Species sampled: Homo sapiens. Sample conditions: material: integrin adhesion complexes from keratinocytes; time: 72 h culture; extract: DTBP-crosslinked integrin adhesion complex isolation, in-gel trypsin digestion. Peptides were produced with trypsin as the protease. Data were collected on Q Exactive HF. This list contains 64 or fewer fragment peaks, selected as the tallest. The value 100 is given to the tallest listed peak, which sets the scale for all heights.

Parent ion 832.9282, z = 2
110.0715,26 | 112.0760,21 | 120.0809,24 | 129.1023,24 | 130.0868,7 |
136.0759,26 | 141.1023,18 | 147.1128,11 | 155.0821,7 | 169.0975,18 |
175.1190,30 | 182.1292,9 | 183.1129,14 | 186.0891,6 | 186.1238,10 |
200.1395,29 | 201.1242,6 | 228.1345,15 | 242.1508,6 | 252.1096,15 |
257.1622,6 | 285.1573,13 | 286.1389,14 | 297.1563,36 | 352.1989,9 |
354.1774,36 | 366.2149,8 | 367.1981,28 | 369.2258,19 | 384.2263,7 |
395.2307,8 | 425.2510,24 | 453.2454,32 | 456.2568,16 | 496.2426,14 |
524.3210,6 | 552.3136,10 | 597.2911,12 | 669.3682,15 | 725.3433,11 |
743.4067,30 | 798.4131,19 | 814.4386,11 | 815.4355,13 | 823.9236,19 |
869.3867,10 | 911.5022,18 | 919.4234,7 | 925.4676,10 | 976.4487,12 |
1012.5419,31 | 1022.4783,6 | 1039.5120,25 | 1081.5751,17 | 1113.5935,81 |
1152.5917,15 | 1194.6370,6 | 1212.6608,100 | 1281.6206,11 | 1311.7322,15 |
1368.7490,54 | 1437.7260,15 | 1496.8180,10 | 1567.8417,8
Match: QVK(+27.99)EINSLQSDFTK
Match confidence: 0.90
Runners-up: none in contention
PTMs: formylation on K3; Theoretical neutral mass: 1663.8417 Da; Bond coverage: 9 of 13; Protein's organism: Homo sapiens; Measured neutral mass: 1663.842 Da
Peak labels: 120.0809 imm. F, 129.1023 y1-H2O, 130.0868 y1-NH3, 147.1128 y1, 200.1395 a2, 228.1345 b2, 366.2149 b3-H2O, 367.1981 b3-NH3, 384.2263 b3, 395.2307 y3, 496.2426 b4-NH3, 597.2911 y5, 725.3433 y6, 823.9236 parent-H2O 2+, 925.4676 y8, 1022.4783 y9-NH3, 1039.5120 y9, 1152.5917 y10, 1281.6206 y11, 1437.7260 y12